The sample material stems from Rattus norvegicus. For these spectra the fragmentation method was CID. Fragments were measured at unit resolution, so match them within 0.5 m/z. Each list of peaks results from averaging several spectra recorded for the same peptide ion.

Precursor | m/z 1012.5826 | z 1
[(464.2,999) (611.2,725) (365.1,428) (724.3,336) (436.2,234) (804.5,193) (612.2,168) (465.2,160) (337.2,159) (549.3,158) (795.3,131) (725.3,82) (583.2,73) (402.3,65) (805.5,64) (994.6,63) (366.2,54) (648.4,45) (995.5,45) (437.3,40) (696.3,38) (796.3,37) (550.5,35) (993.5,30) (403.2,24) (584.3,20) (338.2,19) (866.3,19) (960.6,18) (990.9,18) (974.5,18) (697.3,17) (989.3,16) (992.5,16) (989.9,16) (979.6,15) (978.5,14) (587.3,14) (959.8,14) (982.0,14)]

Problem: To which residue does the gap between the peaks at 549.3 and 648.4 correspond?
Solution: gap=99.1; residue=valine (V); residue mass=99.1

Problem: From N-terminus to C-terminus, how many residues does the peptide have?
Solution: It has 10 residues.

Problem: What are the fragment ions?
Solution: 365.1 b4 | 366.2 b4+i | 436.2 a5 | 464.2 b5 | 465.2 b5+i | 549.3 y5 | 611.2 b6 | 612.2 b6+i | 648.4 y6 | 724.3 b7 | 725.3 b7+i | 795.3 b8 | 796.3 b8+i | 804.5 y8 | 805.5 y8+i | 994.6 p-18

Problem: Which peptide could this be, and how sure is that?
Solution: {"Q[Gln->pyro-Glu]PGVVFIAAK": "very high"}

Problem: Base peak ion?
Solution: m/z 464.2 corresponds to b5, i.e. the first 5 residues (QPGVV), charge 1+.

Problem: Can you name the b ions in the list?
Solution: b4, b5, b6, b7 and b8.